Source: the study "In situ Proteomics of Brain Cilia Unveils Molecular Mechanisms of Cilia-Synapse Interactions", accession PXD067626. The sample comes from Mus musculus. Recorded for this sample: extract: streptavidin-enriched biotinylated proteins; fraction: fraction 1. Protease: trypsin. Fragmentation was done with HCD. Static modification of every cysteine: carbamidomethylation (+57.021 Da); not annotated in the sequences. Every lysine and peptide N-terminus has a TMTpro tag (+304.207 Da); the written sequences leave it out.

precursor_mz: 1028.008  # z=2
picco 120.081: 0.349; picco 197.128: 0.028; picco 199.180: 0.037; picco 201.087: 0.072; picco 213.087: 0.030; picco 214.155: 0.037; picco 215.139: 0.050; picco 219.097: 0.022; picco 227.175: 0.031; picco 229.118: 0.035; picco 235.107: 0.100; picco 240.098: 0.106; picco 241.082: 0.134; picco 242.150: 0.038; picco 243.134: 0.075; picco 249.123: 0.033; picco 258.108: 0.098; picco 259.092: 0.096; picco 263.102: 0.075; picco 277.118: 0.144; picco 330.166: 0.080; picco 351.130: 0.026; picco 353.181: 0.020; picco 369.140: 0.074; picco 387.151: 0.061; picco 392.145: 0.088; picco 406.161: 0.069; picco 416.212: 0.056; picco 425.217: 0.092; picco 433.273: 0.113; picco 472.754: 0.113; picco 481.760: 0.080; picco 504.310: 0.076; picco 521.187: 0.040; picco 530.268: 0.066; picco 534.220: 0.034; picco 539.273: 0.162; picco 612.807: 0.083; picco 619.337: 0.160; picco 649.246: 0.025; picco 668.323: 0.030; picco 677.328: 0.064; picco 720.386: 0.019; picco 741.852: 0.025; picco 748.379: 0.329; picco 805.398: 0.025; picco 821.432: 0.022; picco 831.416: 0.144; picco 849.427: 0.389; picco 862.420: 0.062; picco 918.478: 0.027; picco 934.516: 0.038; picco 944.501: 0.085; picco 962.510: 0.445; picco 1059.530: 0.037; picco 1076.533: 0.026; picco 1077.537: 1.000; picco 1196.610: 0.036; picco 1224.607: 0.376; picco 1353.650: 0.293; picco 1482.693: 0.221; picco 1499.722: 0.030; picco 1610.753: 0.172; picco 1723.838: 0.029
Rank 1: QADETLDFEEQILEA - secure
Theoretical neutral mass: 2054.0016 Da | Intensity explained: 85% | Protein match: Talin-2 (Tln2, Q71LX4) | Organism: Mus musculus | Observed mass: 2054.001 Da | Residues the ladder does not order: E14-A15
Fragment ions:
F immonium	120.081
internal TL-H2O	197.128
internal IL-CO	199.180
y(2)-H2O	201.087
internal QI-CO	214.155
internal TL	215.139
y(2)	219.097
internal IL	227.175
internal LD	229.118
internal DF-CO	235.107
internal EQ-H2O	240.098
internal EE-H2O	241.082
internal QI	242.150
internal LE	243.134
internal FE-CO	249.123
internal EQ	258.108
internal EE	259.092
internal DF	263.102
internal FE	277.118
internal TLD	330.166
internal EEQ-H2O	369.140
internal EEQ	387.151
internal DFE	392.145
internal FEE	406.161
b(1)	433.273
b(2)	504.310
internal DFEE	521.187
internal FEEQ	534.220
b(3)	619.337
a(4)	720.386
b(4)	748.379
a(5)	821.432
y(7)	831.416
b(5)	849.427
a(6)	934.516
b(6)-H2O	944.501
b(6)	962.510
b(7)-H2O	1059.530
b(7)	1077.537
a(8)	1196.610
b(8)	1224.607
b(9)	1353.650
b(10)	1482.693
b(11)	1610.753
b(12)	1723.838